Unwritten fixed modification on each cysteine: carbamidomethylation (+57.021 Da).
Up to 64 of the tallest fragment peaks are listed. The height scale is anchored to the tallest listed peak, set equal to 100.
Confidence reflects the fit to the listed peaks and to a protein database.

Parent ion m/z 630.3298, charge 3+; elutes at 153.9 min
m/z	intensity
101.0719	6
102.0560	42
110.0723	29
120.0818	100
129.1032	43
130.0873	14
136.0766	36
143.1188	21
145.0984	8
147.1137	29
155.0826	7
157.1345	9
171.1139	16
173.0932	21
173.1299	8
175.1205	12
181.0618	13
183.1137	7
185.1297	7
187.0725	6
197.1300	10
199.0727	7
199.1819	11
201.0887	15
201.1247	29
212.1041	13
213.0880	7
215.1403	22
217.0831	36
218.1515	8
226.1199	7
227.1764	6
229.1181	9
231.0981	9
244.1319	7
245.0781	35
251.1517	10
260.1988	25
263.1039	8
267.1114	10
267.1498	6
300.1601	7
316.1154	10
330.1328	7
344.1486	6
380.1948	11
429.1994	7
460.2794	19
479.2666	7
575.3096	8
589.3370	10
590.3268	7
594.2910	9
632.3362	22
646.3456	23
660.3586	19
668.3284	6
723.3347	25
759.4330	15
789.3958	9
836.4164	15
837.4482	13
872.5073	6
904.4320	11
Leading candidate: EEPNFTEVALIADEIAK
Assignment confidence: high
Other candidates: n/a
Modifications: none | Formula: C84H133N19O30 | Theoretical neutral mass: 1887.9466 Da | Bonds covered: 7 of 16 | Precursor neutral mass: 1887.968 Da | Residues whose order the peaks leave open: E1-A9, E14-I15
Fragment annotation:
147.1137 → y1
218.1515 → y2
460.2794 → y4
575.3096 → y5
646.3456 → y6
759.4330 → y7
872.5073 → y8
129.1032 → y1-H2O
130.0873 → y1-NH3
201.1247 → y2-NH3
102.0560 → a1
231.0981 → a2
300.1601 → EVA internal
316.1154 → ADE internal
429.1994 → IADE internal
120.0818 → Imm-F
Looks chimeric with: DEVLHEIFDEAEAELK/3 at m/z 629.64, with b2 245.0781, y2 260.1988, b3 344.1486, b5 594.2910, y6 660.3586, b6 723.3347, b7 836.4164, y8 904.4320

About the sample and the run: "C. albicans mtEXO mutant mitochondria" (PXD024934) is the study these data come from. The analysed material came from Candida albicans. Experimental condition: material: isolated mitochondria; extract: FASP trypsin digest. Cleavage enzyme: trypsin. Spectra were recorded on LTQ Orbitrap Elite using HCD fragmentation.